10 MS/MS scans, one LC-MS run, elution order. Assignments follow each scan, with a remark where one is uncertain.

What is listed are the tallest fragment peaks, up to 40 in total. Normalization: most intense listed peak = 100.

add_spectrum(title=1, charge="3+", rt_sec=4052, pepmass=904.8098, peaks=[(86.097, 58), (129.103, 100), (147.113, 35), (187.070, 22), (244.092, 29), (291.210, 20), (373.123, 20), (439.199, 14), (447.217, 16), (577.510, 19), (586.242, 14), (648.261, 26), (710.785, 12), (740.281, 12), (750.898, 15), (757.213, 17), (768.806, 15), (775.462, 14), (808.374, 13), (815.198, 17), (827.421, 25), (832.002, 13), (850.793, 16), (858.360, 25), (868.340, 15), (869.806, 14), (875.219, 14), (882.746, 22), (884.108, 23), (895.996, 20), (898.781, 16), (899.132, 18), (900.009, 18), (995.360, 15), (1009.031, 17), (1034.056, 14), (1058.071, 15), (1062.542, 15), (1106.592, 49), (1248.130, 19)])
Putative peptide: (fo)-TGGEKPVTISVDDGIRPNTTLSDLAK
Est. probability: 25%
Close rivals: T(fo)GGEKPVTISVDDGIRPNTTLSDLAK 15%
Same sequence; the site is what is uncertain.
Matched peaks under the best match:
y(1) 147.11
y(14)++ 750.90
y(20)++ 1058.07
y(21)++ 1106.59
b(2) 187.07
b(3) 244.09
b(16)++ 827.42
b(24)++ 1248.13
y(1)-H2O 129.10
p-NH3+++ 899.13
Imm-L/I 86.10

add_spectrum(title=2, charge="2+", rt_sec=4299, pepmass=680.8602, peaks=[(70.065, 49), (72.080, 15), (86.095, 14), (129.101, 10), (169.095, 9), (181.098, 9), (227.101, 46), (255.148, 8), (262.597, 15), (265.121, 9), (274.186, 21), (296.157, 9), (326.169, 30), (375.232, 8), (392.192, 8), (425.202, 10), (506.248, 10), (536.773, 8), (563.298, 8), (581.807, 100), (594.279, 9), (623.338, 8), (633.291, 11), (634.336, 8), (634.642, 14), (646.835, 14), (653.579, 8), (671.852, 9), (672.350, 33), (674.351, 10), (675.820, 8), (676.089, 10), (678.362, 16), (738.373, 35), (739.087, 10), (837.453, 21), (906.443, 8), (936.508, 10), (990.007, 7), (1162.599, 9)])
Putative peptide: (fo)-VAPEVVAEYTVR
Est. probability: 85%
Mods: formylation on the N-terminus | Chemical formula: C61H97N15O20 | Error: +1.8 ppm | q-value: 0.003 | From protein: Fructose-bisphosphate aldolase (L484_013808, W9QQH1)
Matched peaks:
y(2) 274.19
y(3) 375.23
y(6) 738.37
y(7) 837.45
y(8) 936.51
y(10) 1162.60
y(10)++ 581.81
b(3) 296.16
b(4) 425.20
b(6) 623.34
b(2)-H2O 181.10
b(5)-H2O 506.25
p-H2O++ 671.85
p-NH3++ 672.35
internal AP 169.10
internal PE 227.10
internal PEV 326.17
Imm-P 70.07
Imm-V 72.08

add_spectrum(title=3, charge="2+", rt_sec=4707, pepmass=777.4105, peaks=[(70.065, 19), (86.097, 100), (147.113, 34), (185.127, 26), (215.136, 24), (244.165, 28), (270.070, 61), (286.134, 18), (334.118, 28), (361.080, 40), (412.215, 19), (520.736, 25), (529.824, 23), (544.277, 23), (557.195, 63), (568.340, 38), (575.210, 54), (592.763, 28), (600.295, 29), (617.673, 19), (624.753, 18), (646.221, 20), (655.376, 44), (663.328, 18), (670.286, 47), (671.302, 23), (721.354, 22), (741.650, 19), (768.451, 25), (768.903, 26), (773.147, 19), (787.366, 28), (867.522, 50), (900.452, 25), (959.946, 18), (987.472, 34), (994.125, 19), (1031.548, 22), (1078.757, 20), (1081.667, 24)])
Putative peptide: none found

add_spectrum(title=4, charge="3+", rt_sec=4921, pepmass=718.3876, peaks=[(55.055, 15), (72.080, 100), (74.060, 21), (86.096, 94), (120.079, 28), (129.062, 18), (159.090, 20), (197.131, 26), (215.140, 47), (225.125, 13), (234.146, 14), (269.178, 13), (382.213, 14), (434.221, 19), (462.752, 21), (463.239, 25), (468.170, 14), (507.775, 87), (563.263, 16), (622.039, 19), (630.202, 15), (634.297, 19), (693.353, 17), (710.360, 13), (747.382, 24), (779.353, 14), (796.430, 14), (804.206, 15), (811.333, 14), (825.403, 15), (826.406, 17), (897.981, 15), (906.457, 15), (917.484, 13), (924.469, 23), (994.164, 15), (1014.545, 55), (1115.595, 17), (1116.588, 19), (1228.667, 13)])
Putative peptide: ELVNSPANVLTPAVLAEEASK with an M+1 precursor
Est. probability: 90%
Mods: none | Chemical formula: C94H158N24O33 | From protein: Leucine aminopeptidase 3 (L484_002874, W9RX96)
Matched peaks:
y(1)++ 74.06
y(2) 234.15
y(4) 434.22
y(5) 563.26
y(6) 634.30
y(7) 747.38
y(9) 917.48
y(10) 1014.55
y(10)++ 507.78
y(11) 1115.60
y(12) 1228.67
b(8) 825.40
b(9) 924.47
y(16)-H2O++ 796.43
b(2)-H2O 225.13
b(7)-H2O 693.35
b(9)-H2O 906.46
a(2) 215.14
Imm-V 72.08
Imm-L/I 86.10
b(8) M+1 826.41

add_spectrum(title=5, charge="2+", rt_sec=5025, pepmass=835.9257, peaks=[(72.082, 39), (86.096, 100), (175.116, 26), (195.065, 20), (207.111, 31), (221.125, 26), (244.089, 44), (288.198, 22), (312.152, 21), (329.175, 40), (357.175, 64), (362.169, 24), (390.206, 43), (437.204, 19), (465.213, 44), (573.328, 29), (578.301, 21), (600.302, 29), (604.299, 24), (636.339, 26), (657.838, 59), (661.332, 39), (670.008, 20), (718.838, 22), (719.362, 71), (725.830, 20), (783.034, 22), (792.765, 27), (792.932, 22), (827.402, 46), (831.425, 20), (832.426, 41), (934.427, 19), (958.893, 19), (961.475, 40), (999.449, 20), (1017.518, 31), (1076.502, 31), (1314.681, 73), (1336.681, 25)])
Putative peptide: (fo)-TNIPSIWAVGDVTNR
Est. probability: 80%
Close rivals: T(fo)NIPSIWAVGDVTNR 10%
Same sequence; the site is what is uncertain.
From protein: Glutathione reductase (GR, A0A6G8IU05)
Matched peaks under the best match:
y(1) 175.12
y(3) 390.21
y(5) 604.30
y(6) 661.33
y(8) 831.43
y(9) 1017.52
y(12) 1314.68
y(12)++ 657.84
b(2) 244.09
b(3) 357.18
y(11)-H2O++ 600.30
b(4)-NH3 437.20
b(6)-H2O 636.34
a(3) 329.18
p-NH3++ 827.40
Imm-V 72.08
Imm-L/I 86.10

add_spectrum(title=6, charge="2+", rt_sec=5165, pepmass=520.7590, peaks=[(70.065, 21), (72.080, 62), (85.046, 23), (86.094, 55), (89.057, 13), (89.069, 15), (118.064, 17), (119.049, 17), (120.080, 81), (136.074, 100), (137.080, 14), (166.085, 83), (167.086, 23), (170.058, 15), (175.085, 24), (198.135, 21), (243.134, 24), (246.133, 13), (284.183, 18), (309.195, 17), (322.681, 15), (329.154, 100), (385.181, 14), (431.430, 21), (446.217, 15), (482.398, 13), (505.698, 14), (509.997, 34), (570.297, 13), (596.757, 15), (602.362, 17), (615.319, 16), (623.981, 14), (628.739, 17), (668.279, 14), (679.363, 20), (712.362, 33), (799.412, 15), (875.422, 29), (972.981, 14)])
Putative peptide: not identified

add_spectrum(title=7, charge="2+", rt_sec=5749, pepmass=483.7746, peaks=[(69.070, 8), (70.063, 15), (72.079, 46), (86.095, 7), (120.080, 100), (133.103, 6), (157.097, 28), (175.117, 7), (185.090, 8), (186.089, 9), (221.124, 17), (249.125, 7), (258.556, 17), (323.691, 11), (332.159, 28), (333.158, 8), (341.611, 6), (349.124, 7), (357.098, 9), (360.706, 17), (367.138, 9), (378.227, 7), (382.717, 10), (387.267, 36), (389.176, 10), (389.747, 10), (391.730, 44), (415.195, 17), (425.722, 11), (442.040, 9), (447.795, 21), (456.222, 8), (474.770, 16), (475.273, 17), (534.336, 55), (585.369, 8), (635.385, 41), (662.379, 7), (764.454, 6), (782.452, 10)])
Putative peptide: (fo)-GVFTFVLR
Est. probability: 90%
Mods: formylation on the N-terminus | Chemical formula: C47H71N11O11 | Error: +1.2 ppm | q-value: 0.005 | From protein: 60S acidic ribosomal protein P3-2 (L484_009210, W9SDZ4)
Matched peaks:
y(1) 175.12
y(3) 387.27
y(4) 534.34
y(5) 635.39
y(6) 782.45
y(6)++ 391.73
b(2) 185.09
b(3) 332.16
b(4)-H2O 415.20
a(2) 157.10
p-H2O++ 474.77
Imm-V 72.08
Imm-L/I 86.10
Imm-F 120.08
p-H2O++ M+1 475.27

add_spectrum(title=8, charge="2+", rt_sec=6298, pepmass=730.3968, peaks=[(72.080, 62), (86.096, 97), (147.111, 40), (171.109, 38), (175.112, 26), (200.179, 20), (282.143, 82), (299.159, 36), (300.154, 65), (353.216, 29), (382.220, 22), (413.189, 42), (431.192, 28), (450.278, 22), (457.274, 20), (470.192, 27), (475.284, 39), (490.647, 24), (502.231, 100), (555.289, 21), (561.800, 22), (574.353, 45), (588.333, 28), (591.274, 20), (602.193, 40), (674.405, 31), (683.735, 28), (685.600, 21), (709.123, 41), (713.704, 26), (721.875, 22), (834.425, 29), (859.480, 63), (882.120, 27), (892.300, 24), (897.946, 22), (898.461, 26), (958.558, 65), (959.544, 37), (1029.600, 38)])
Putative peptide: (fo)-GITMAVDAVVTNLK
Est. probability: 75%
Close rivals: GIT(fo)MAVDAVVTNLK 10%
Same sequence; the site is what is uncertain.
From protein: Chaperonin CPN60-2 (L484_015157, W9SB24)
Matched peaks under the best match:
y(1) 147.11
y(4) 475.28
y(5) 574.35
y(8) 859.48
y(9) 958.56
y(10) 1029.60
b(3) 300.15
b(4) 431.19
b(5) 502.23
y(4)-H2O 457.27
b(3)-H2O 282.14
b(4)-H2O 413.19
a(2) 171.11
p-NH3++ 721.88
Imm-V 72.08
Imm-L/I 86.10

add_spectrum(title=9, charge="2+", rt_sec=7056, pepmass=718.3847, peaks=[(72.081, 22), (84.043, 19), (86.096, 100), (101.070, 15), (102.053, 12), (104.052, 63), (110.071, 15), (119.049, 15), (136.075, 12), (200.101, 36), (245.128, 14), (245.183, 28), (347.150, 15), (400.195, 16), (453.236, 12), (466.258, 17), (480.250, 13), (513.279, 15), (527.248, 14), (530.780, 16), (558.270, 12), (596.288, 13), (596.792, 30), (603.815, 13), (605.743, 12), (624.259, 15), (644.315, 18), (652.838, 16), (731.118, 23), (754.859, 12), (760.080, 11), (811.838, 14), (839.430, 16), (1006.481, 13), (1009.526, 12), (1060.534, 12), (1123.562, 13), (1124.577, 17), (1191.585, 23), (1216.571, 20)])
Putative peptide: GAALNAVQIAEMLL and a sodium ion in place of a proton (+21.982 Da), position not fixed by the fragments
Est. probability: 90%
From protein: aspartate-semialdehyde dehydrogenase (L484_005522, W9R0S2)
Matched peaks:
y(2) 245.18
y(4) 527.25
y(7) 839.43
y(9) 1009.53
y(10) 1123.56
b(3) 200.10
b(11) 1060.53
b(12) 1191.59
b(6)-H2O 480.25
a(2) 101.07
internal ML 245.13
Imm-V 72.08
Imm-Q-NH3 84.04
Imm-L/I 86.10
Imm-M 104.05

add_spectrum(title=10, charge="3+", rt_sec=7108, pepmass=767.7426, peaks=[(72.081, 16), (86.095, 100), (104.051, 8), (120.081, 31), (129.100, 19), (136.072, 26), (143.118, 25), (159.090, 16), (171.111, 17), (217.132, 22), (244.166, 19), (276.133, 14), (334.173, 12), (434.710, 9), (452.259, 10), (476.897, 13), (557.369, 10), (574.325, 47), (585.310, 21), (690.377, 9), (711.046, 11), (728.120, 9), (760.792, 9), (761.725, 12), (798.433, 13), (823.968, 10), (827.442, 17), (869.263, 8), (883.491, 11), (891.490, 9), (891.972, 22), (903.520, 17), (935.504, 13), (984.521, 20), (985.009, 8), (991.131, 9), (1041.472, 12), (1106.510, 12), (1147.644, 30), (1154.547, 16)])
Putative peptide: GIYWQEELIPFFQAVTLPK with a sodium ion in place of a proton (+21.982 Da) (unlocalised)
Est. probability: 90%
From protein: UDP-arabinopyranose mutase (L484_007366, W9QXM6)
Matched peaks:
y(2) 244.17
y(5) 557.37
y(8) 903.52
y(10) 1147.64
y(10)++ 574.33
y(14)++ 827.44
y(15)++ 891.49
y(16)++ 984.52
b(2) 171.11
b(3) 334.17
b(8) 1041.47
b(9) 1154.55
y(1)-H2O 129.10
a(2) 143.12
p-H2O+++ 761.73
internal FQ 276.13
Imm-V 72.08
Imm-L/I 86.10
Imm-F 120.08
Imm-W 159.09

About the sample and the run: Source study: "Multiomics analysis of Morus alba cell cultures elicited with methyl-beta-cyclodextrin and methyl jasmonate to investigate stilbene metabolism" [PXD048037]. Sample source (organism): Morus alba. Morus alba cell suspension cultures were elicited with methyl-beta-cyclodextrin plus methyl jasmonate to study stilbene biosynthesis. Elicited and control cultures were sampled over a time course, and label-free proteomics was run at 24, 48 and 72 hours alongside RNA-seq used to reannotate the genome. The sample: material: suspension culture cells; extract: total protein, phenol extraction, tryptic digest; time: 48 h. Digestion enzyme: trypsin. MS/MS on 6550 iFunnel Q-TOF LC/MS, fragmentation by CID.